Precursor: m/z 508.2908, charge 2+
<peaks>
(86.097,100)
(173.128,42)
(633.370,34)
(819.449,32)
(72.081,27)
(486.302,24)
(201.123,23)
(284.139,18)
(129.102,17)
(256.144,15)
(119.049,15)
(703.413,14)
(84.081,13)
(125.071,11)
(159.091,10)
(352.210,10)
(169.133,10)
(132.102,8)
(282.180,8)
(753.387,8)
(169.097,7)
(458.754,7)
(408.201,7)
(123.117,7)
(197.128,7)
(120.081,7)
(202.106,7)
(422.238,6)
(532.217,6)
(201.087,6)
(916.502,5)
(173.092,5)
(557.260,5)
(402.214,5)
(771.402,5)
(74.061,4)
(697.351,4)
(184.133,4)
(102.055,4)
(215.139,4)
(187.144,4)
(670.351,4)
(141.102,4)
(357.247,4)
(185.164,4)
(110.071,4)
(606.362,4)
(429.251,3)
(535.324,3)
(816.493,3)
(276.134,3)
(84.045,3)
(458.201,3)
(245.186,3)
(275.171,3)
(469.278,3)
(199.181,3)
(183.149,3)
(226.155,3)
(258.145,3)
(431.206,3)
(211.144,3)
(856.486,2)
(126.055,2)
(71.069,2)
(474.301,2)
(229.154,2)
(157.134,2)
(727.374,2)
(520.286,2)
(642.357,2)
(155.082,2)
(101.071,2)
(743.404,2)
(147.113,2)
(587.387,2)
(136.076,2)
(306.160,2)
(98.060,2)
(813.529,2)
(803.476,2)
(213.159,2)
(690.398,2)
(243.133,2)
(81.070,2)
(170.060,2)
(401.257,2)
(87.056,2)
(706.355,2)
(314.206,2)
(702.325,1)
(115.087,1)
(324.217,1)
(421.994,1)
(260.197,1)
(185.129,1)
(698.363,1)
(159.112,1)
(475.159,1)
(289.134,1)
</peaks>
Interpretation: VPWFPRTI
How sure: firm
Could also be: -
Modified residues: none; Elemental formula: C51H74N12O10; Precursor error: +1.9 ppm; Matched intensity: 46%; Cleavages seen: 5 of 7; Residues the ladder does not order: P5-T7
Assigned peaks: y1 132.102; y4 486.302; y5 633.370; y6 819.449; y7 916.502; y7 2+ 458.754; b2 197.128; y2-H2O 215.139; y4-NH3 469.278; a2 169.133; internal PW-CO 256.144; internal PW 284.139; internal PWF 431.206; V immonium 72.081; T immonium 74.061; L/I immonium 86.097; F immonium 120.081; W immonium 159.091

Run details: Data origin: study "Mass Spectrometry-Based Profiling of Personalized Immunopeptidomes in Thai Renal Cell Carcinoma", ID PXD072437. Species sampled: Homo sapiens. Conditions of this sample: material: kidney tumour tissue; clinical group: renal cell carcinoma; extract: HLA class I immunopeptides (W6/32 immunoprecipitation); fraction: 7. The analysis was done without digesting the sample with a protease. What were the spectra measured on? Q Exactive HF.